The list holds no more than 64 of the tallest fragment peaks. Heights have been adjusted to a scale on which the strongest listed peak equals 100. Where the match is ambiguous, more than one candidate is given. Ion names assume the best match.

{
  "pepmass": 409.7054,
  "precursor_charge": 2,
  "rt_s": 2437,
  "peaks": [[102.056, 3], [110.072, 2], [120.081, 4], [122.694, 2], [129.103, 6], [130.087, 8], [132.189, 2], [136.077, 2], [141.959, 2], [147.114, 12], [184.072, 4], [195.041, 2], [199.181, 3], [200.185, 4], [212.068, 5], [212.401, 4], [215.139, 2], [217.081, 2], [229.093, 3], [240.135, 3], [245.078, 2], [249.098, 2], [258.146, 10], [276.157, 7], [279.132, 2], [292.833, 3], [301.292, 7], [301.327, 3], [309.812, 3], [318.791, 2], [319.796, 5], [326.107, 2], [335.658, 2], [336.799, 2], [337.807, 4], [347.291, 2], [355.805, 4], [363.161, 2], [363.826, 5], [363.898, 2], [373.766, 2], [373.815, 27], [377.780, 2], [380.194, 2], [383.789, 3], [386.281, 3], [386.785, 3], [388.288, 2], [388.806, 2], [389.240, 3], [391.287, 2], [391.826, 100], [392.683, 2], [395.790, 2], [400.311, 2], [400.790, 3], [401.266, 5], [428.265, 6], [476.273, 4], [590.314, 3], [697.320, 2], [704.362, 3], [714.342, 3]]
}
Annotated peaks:
immonium E 102.056
y(1)-H2O 129.103
y(1)-NH3 130.087
y(1) 147.114
b(2)-NH3 212.068
b(2) 229.093
y(2)-H2O 258.146
y(2) 276.157
b(3)-NH3 326.107
y(3) 389.240
y(4) 476.273
y(5) 590.314
y(6) 704.362
Best match: NNNSIEK (99%)
Modifications: none | Error: +4.0 ppm | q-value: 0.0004 | Species: Homo sapiens

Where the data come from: Taxon: Homo sapiens. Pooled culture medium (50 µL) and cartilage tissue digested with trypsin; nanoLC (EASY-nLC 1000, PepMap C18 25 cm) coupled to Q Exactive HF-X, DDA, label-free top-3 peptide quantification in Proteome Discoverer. Conditions of this sample: material: articular cartilage; clinical group: normal (Collins grade 0-1); treatment: no treatment; time: 21 days culture; medium: low-glucose phenol red-free DMEM. Cleaved with trypsin. Instrument = Q Exactive HF-X; fragmentation = HCD.